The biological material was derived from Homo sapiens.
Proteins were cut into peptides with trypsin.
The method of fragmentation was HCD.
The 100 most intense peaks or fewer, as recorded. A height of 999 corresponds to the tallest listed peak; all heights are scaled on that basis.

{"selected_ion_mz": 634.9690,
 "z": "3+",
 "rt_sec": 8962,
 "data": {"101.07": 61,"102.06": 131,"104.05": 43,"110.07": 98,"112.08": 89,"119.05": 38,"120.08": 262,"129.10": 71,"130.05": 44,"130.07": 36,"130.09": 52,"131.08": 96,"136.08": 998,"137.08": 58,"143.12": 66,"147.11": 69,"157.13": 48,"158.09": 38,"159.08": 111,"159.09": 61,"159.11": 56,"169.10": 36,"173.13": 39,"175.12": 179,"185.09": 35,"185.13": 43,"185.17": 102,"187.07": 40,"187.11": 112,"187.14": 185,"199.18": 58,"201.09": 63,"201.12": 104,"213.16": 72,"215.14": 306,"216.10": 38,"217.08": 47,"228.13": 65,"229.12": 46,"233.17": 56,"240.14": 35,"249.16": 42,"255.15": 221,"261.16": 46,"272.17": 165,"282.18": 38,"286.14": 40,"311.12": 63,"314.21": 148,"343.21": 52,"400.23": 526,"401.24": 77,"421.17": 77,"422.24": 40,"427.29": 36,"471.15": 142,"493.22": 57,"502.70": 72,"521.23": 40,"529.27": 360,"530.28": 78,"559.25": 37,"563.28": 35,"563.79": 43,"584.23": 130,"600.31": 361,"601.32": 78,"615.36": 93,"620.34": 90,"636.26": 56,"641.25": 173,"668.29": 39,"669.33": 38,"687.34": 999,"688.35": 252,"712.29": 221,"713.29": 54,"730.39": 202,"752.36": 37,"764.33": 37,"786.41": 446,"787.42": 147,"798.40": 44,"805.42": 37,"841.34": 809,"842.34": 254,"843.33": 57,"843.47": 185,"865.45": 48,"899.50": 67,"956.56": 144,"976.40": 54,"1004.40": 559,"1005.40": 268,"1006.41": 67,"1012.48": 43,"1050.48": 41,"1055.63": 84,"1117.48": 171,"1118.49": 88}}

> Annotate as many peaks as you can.
y1 175.12, y2 272.17, y3 343.21, y4 400.23, y5 529.27, y6 600.31, y7 687.34, y8 786.41, y9 899.50, b2 311.12, b3 471.15, b4 584.23, b5 641.25, b6 712.29, b7 841.34, b7 2+ 421.17, b8 1004.40, b8 2+ 502.70, b9 1117.48, b9 2+ 559.25, y1-NH3 158.09, y2-NH3 255.15, y7-H2O 669.33, a8 976.40, internal-SA-CO 131.08, internal-SA 159.08, internal-VS-CO 159.11, internal-AP 169.10, internal-LV-CO 185.17, internal-EG 187.07, internal-VS 187.11, internal-AE 201.09, internal-LV 213.16, Imm-E 102.06, Imm-M 104.05, Imm-H 110.07, Imm-Y 136.08, Imm-Y iso1 137.08, y4 iso1 401.24, y5 iso1 530.28, y6 iso1 601.32, y7 iso1 688.35, y8 iso1 787.42, b7 iso1 842.34, b8 iso1 1005.40, b8 iso2 1006.41, b9 iso1 1118.49

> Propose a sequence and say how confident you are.
1. [Acetyl]-MHC[Carbamidomethyl]LGAEYLVSAEGAPR - confident

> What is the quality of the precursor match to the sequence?
The expected m/z is 634.9661, making the error +4.6 ppm.

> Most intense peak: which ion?
m/z 687.34 is identified as y7, representing the last 7 residues (SAEGAPR), charge 1+.